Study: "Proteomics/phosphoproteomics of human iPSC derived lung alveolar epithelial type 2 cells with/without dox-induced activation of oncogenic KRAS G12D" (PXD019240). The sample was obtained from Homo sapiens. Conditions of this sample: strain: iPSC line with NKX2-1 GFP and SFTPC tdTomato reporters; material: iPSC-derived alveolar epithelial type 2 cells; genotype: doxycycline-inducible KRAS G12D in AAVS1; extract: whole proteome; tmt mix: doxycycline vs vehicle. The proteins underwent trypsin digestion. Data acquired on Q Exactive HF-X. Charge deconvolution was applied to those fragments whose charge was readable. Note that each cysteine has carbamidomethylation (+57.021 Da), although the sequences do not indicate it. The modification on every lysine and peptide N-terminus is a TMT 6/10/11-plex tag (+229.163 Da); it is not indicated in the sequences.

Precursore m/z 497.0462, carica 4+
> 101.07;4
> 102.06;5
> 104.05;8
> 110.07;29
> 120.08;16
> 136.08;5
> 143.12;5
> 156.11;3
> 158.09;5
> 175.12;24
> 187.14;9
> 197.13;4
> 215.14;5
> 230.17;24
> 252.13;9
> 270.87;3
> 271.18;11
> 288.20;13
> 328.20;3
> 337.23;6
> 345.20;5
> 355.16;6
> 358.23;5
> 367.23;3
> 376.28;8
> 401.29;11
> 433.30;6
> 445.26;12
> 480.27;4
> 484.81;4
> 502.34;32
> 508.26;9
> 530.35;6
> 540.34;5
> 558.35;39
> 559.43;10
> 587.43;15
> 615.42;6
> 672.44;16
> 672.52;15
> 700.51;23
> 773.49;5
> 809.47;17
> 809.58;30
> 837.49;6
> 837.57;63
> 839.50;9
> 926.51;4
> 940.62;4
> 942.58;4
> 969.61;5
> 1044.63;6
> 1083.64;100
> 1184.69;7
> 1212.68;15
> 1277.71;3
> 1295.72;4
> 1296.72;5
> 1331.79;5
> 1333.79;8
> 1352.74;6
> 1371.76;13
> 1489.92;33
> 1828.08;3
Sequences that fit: {"KIHMDETGLTILR": "99%"}
Chemical formula: C82[13C]8H155N21[15N]2O24S | Calculated mass: 1984.1545 Da | Share of listed intensity explained: 64% | Bond coverage: 12 of 12 | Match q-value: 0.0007 | Protein: Protein unc-13 homolog B (UNC13B, O14795) | Taxon: Homo sapiens
Matched peaks: {"175.12": "y1", "288.20": "y2", "401.29": "y3", "502.34": "y4", "615.42": "y5", "672.44": "y6", "773.49": "y7", "587.43": "b1", "700.51": "b2", "837.57": "b3", "484.81": "b4++", "1083.64": "b5", "1212.68": "b6", "158.09": "y1-NH3", "271.18": "y2-NH3", "1295.72": "b7-H2O", "1352.74": "b8-H2O", "559.43": "a1", "672.52": "a2", "809.58": "a3", "1184.69": "a6", "187.14": "int(LT-CO)", "197.13": "int(LT-H2O)", "215.14": "int(LT)", "102.06": "E immonium", "104.05": "M immonium", "110.07": "H immonium", "230.17": "cleaved tag", "1296.72": "b7-H2O iso1"}